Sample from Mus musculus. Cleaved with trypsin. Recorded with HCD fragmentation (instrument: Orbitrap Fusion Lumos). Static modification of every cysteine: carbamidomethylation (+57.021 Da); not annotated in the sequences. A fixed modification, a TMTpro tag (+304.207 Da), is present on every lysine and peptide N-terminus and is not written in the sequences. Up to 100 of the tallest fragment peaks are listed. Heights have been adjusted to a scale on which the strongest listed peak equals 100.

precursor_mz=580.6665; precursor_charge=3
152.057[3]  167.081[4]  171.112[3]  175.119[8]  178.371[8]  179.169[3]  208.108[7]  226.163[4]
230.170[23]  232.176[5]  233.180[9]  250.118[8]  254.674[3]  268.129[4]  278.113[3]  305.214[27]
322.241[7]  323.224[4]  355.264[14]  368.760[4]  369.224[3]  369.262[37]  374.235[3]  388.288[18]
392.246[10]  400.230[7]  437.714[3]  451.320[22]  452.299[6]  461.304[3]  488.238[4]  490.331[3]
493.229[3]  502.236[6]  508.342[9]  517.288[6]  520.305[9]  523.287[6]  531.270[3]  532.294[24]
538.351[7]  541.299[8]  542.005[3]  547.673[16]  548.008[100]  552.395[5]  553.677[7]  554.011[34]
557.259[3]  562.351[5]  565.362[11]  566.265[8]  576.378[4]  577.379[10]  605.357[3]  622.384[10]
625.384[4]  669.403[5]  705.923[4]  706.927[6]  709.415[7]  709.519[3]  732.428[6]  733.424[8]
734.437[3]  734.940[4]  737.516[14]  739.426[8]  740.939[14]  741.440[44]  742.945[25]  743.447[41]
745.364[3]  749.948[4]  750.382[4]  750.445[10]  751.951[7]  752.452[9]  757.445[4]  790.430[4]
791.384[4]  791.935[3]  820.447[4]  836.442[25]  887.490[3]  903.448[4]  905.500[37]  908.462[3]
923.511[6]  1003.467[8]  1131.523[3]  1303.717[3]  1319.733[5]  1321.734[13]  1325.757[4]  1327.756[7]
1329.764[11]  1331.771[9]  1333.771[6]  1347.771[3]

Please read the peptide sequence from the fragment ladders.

Precursor m/z = 580.6665, charge = 3+, neutral mass = 1738.978 Da.

Take water plus a proton (19.018) as the start and read the y series from the C-terminus:
y1 451.320: +432.302 = K(+304.21)
y2 538.351: +87.031 = S
y3 625.384: +87.033 = S
y ion 739.426: +114.042 = a gap consistent with N, or G + G
Last y ion to MH+: 1000.56 = a gap, left open

From these steps alone: {1000.56}{114.042}SSK.

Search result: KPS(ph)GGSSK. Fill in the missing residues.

The gap of 1000.56 is (tmtpro)-K(tmtpro)PS(ph), calculated 1000.560.
The gap of 114.042 is GG, calculated 114.043.
Total: 1738.980 Da calculated, 1738.978 Da from the precursor.

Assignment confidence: 98%
Fragment matches: 451.320 y1; 226.163 y1²⁺; 538.351 y2; 625.384 y3; 739.426 y5; 737.516 b1; 369.262 b1²⁺; 905.500 y7-H3PO4; 452.299 b3-H3PO4²⁺; 709.519 a1; 548.008 prec-H3PO4³⁺; 305.214 tag ion